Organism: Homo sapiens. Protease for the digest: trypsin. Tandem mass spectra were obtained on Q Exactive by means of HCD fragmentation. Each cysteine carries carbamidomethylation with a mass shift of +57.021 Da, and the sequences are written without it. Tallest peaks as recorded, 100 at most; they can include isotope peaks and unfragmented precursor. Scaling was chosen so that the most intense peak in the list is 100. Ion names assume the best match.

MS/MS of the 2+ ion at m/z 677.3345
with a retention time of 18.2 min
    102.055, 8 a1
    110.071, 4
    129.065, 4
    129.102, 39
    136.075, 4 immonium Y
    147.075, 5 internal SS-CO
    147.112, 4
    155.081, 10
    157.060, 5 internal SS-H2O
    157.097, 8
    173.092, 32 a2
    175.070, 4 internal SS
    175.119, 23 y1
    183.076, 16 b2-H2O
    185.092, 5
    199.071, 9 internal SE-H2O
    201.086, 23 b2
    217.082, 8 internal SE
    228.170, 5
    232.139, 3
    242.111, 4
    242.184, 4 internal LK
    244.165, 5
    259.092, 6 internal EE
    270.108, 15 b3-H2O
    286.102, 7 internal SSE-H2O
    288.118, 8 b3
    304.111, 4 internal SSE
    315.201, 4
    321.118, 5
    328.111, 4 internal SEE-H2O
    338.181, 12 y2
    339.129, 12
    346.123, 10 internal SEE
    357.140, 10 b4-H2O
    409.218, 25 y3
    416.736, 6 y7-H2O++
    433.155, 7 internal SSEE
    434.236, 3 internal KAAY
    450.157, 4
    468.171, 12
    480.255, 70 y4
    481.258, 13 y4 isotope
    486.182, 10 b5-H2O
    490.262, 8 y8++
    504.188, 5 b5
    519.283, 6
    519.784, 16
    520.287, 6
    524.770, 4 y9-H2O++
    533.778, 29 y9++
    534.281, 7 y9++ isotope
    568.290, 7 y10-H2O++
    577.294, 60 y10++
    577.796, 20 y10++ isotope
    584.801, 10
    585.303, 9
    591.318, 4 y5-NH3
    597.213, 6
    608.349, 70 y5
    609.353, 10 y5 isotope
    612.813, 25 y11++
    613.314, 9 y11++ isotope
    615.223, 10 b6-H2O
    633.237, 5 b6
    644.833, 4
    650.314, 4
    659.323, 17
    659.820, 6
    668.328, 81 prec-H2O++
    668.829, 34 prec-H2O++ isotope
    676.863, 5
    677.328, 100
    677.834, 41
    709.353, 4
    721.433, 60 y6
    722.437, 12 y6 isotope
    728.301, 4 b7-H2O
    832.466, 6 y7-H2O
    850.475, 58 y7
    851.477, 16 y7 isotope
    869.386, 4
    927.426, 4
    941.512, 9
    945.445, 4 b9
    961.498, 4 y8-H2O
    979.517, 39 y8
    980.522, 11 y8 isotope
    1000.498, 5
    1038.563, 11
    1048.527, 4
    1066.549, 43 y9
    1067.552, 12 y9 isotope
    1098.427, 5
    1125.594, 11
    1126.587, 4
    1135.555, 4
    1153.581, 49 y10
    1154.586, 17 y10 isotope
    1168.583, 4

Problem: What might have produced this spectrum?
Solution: EASSEELKAAYR
Confidence: 99%